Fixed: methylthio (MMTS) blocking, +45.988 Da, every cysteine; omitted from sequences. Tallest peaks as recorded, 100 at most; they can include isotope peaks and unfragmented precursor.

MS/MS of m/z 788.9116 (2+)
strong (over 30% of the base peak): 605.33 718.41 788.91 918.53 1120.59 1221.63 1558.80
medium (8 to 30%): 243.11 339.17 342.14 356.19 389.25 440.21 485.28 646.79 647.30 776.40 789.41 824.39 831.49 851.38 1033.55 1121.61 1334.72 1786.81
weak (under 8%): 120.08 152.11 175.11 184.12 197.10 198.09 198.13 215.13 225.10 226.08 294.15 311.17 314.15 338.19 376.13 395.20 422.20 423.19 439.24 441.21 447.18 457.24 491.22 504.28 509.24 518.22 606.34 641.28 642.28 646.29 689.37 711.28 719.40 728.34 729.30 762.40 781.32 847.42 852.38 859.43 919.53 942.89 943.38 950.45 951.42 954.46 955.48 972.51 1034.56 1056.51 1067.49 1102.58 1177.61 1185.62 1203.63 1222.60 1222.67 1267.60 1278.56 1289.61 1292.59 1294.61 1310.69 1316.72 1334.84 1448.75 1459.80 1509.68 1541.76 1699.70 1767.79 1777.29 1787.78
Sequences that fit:
- QNLTSDSLITDTLR [0.99]
Monoisotopic mass: 1575.8104 Da | Precursor mass error: -1.1 ppm | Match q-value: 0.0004 | Protein: fructose-bisphosphatase (1F7.270, Q586C9) | Organism: Trypanosoma brucei
Assigned peaks:
175.11 y1
225.10 b2-H2O
226.08 b2-NH3
243.11 b2
338.19 b3-H2O
339.17 b3-NH3
356.19 b3
389.25 y3
439.24 b4-H2O
440.21 b4-NH3
441.21 b4-NH3 iso1
457.24 b4
504.28 y4
605.33 y5
606.34 y5 iso1
641.28 b6-H2O
642.28 b6-H2O iso1
718.41 y6
728.34 b7-H2O
729.30 b7-NH3
788.91 prec(2+)
789.41 prec(2+) iso1
831.49 y7
859.43 b8
918.53 y8
919.53 y8 iso1
954.46 b9-H2O
955.48 b9-NH3
972.51 b9
1033.55 y9
1034.56 y9 iso1
1056.51 b10-NH3
1102.58 y10-H2O
1120.59 y10
1121.61 y10 iso1
1203.63 y11-H2O
1221.63 y11
1289.61 b12
1316.72 y12-H2O
1334.72 y12
1448.75 y13

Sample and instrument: The sample under study is from Trypanosoma brucei. The study examines how PIH proteins, acting as cytoplasmic assembly factors, contribute to outer dynein arm assembly in Trypanosoma brucei. Proximity labelling (BioID) of four PIH proteins was performed, and cytosolic outer dynein arm complexes were pulled down via YFP-tagged intermediate chain IC1 from wild-type and PIH1D1 RNAi-depleted cells (72 h induction) to identify interactors. Cleaved with trypsin. Note that the instrument was TripleTOF 5600.